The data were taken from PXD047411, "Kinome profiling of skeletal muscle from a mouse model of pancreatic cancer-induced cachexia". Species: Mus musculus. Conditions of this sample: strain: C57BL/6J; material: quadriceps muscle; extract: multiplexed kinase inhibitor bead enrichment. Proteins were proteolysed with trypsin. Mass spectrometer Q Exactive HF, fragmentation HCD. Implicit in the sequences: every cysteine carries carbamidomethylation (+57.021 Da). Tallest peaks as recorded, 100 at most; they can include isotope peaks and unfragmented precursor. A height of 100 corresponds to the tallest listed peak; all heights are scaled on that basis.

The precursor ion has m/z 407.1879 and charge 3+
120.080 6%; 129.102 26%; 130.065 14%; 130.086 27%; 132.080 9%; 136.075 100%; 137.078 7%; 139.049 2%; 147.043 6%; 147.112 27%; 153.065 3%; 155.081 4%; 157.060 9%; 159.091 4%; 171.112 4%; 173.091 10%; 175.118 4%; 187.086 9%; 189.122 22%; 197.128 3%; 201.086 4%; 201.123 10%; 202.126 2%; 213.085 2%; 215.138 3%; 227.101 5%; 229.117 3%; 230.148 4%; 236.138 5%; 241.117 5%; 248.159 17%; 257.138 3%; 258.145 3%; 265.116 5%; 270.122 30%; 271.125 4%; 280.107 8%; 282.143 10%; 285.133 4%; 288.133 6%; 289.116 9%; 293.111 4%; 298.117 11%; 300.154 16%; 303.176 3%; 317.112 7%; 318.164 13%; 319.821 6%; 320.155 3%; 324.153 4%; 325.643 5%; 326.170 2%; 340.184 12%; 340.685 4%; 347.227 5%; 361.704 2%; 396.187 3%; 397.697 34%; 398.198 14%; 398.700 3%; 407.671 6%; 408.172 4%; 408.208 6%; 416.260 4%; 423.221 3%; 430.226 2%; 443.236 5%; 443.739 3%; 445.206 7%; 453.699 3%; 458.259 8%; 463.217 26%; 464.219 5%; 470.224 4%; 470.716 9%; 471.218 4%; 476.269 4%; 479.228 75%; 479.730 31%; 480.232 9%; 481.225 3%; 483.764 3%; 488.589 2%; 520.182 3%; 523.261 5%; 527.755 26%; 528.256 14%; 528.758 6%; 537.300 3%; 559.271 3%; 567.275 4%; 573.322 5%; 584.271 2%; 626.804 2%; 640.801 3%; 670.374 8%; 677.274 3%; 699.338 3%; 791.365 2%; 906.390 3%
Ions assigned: 147.112 is y1, 567.275 is y5, 791.365 is y7, 396.187 is y7^2+, 906.390 is y8, 453.699 is y8^2+, 201.086 is b2, 129.102 is y1-H2O, 130.086 is y1-NH3, 258.145 is y2-H2O, 463.217 is y4-NH3, 173.091 is a2, 120.080 is imm(F), 464.219 is y4-NH3 13C
Top hit: AEIDSHSFGEK
Probability: 90%
Mods: none | Chemical formula: C52H78N14O20 | Precursor mass error: -8.0 ppm | Backbone bonds with an ion: 5 of 10 | Protein's organism: Mus musculus | Neutral mass: 1218.542 Da | Residues the ladder does not order: A1-E2, S5-H6, S7-E10
Likely interfering peptide: YDRPGRPDPPEVTK (4+), giving 248.159 is y2, 347.227 is y3, 476.269 is y4, 573.322 is y5, 670.374 is y6